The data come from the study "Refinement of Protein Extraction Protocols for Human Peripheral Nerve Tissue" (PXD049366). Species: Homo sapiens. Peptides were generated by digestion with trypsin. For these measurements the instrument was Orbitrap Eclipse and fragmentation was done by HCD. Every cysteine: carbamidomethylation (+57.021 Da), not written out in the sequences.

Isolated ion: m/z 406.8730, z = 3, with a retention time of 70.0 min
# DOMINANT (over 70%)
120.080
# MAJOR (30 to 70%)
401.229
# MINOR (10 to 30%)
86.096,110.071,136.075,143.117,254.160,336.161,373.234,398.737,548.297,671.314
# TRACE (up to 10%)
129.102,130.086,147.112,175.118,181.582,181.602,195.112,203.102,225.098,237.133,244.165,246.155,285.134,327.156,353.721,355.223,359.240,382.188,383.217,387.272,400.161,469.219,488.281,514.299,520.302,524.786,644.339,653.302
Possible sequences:
- RPFFPFHSPS | 0.60
Observed mass: 1217.597 Da
Identified fragments: {"y2": 203.102, "y6": 671.314, "y6^2+": 336.161, "b2": 254.160, "b3": 401.229, "b4": 548.297, "y6-H2O": 653.302, "y6-H2O^2+": 327.156, "b2-NH3": 237.133, "b3-H2O": 383.217, "a3": 373.234, "a4": 520.302, "int. HS": 225.098, "int. FH": 285.134, "int. PFH": 382.188, "int. PFHS": 469.219, "imm(H)": 110.071, "imm(F)": 120.080}